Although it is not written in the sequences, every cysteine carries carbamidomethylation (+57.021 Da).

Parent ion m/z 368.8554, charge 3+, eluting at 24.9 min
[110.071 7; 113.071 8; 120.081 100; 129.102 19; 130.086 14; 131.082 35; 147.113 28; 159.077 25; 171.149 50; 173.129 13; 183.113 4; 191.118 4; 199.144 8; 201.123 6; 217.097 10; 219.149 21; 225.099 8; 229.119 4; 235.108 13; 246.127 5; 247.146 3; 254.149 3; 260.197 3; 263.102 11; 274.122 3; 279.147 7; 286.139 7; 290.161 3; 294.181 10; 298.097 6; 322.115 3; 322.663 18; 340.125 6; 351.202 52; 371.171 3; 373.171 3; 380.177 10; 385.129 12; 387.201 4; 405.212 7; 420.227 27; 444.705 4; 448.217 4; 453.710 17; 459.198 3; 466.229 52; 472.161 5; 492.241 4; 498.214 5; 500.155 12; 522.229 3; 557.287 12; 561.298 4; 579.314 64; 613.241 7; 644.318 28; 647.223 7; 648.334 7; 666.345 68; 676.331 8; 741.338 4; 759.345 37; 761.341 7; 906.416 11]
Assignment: VVFDSHCLK 99%
Modified residues: only the fixed ones; Monoisotopic mass: 1103.5434 Da; Error: +0.9 ppm; Cleavages seen: 7 of 8; Precursor neutral mass: 1103.544 Da; Residues whose order the peaks leave open: none
What each peak is: y1 147.11; y2 260.20; y3 420.23; y4 557.29; y4 2+ 279.15; y5 644.32; y5 2+ 322.66; y6 759.35; y6 2+ 380.18; y7 906.42; y7 2+ 453.71; b2 199.14; y1-H2O 129.10; y1-NH3 130.09; y6-H2O 741.34; y6-H2O 2+ 371.17; y7-H2O 2+ 444.71; a2 171.15; int VF-CO 219.15; int SH 225.10; int FD-CO 235.11; int CL-CO 246.13; int VF 247.15; int FD 263.10; int CL 274.12; int HC 298.10; int DSH-H2O 322.12; int DSH 340.13; int SHC 385.13; int SHCL 498.21; int DSHC 500.16; Imm-H 110.07; Imm-F 120.08

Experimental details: Sample details: run type: standard; material: synthetic tryptic peptide pool. Acquisition: HCD on Orbitrap Fusion ETD. Sample: chemically synthesised peptides.